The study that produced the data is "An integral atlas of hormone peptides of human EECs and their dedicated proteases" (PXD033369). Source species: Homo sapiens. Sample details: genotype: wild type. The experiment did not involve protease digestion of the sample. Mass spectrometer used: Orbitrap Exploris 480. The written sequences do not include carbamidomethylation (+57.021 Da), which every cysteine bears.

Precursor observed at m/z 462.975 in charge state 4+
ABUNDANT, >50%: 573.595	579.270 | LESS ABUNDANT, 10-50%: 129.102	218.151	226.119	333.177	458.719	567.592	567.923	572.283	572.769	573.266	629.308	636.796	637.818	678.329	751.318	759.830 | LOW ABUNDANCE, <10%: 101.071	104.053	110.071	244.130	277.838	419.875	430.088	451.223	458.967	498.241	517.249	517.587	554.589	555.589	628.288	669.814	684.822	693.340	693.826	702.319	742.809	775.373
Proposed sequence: LGEGHHRVQENQMDKA (prob. 99%)
Chemical formula: C75H121N27O26S
Share of listed intensity explained: 47%
From protein: Secretogranin-1 (CHGB, P05060)
Neutral mass: 1847.871 Da
Matched peaks: imm. Q = 101.071, imm. M = 104.053, imm. H = 110.071, y(2)+ = 218.151, int DK = 244.130, y(3)+ = 333.177, b(11)+++ = 419.875, prec-NH3++++ = 458.719, prec-NH3++++ iso1 = 458.967, y(12)+++ = 498.241, y(13)+++ = 517.249, y(13)+++ iso1 = 517.587, b(10)++ = 572.283, y(15)+++ = 579.270, b(11)++ = 629.308, y(11)-NH3++ = 669.814, y(11)++ = 678.329, b(12)-NH3++ = 684.822, b(12)++ = 693.340, y(13)++ = 775.373